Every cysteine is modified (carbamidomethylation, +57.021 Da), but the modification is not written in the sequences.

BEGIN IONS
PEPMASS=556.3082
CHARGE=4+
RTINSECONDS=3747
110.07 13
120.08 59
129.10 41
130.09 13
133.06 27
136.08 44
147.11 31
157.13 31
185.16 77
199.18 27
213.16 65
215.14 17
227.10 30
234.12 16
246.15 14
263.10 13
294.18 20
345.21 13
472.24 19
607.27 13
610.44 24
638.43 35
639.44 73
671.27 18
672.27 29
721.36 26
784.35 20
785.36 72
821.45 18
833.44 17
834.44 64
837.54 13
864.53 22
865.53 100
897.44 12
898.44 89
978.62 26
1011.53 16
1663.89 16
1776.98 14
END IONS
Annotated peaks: 147.11 y1 +K, 345.21 y3 +PT, 821.45 y7, 1663.89 y14, 1776.98 y15 +L, 129.10 y1-H2O, 130.09 y1-NH3, 157.13 a2, 110.07 imm. H, 120.08 imm. F
Proposed sequence: AINFLEEETIIKPEHLPTK 90%
Calculated monoisotopic mass: 2221.1994 Da | Precursor mass error: +1.9 ppm | Intensity explained: 19% | Cleavages seen: 5 of 18 | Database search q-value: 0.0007

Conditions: Proteins were proteolysed with trypsin. Mass spectrometer used: Orbitrap Exploris 480.